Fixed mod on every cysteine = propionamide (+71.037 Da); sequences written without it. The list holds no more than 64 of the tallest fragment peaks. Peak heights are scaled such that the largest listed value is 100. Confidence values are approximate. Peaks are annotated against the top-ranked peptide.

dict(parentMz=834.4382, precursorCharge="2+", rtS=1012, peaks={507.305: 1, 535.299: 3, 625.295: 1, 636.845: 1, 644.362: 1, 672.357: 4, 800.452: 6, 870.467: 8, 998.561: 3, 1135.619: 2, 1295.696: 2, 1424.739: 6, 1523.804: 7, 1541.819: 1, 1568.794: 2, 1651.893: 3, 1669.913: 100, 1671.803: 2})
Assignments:
1424.739,y12
Likeliest peptide: RSSIPLMGFEFEVR (uncertain, 60%)

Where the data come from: Sample organism: Homo sapiens. Sample details: material: cerebral cortex; clinical group: chronic traumatic encephalopathy; extract: sarkosyl-insoluble fraction. The enzyme used for digestion was trypsin. The instrument in this experiment was timsTOF Pro.